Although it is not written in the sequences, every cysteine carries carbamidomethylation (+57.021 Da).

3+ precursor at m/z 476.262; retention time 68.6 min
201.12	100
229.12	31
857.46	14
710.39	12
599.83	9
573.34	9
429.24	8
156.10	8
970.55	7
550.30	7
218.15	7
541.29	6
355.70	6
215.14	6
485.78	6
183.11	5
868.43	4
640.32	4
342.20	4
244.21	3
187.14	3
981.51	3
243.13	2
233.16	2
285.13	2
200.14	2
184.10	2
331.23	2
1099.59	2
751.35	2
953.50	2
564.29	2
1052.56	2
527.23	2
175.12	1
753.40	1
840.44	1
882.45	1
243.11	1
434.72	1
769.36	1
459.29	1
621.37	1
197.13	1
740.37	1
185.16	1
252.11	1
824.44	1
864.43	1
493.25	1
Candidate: DIVEIFHNQLAK
Assignment confidence: almost certain
Modified residues: none | Elemental formula: C65H103N17O19 | Theoretical neutral mass: 1425.7616 Da | Cleavages seen: 9 of 11
Fragment ions: 200.14 [y2-H2O]; 201.12 [a2]; 215.14 [EI-CO internal]; 218.15 [y2]; 229.12 [b2]; 243.11 [NQ internal]; 243.13 [EI internal]; 252.11 [HN internal]; 285.13 [FH internal]; 331.23 [y3]; 342.20 [IVE internal]; 355.70 [y6++]; 429.24 [y7++]; 459.29 [y4]; 485.78 [y8++]; 493.25 [HNQL internal]; 527.23 [FHNQ internal]; 541.29 [y9-H2O++]; 550.30 [y9++]; 573.34 [y5]; 599.83 [y10++]; 710.39 [y6]; 840.44 [y7-NH3]; 857.46 [y7]; 970.55 [y8]; 1099.59 [y9]

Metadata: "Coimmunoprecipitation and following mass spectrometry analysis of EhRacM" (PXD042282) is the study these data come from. Source species: Entamoeba histolytica HM-1:IMSS. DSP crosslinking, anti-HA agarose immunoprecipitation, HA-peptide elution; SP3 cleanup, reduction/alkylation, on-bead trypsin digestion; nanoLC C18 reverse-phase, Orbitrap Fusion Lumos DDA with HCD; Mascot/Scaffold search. Sample details: strain: HM-1:IMSS; material: trophozoites; genotype: empty vector (pEhEx-HA mock); treatment: DSP crosslinking; medium: BIS medium; extract: anti-HA co-immunoprecipitation eluate. The digesting enzyme was trypsin. The instrument was Orbitrap Fusion Lumos.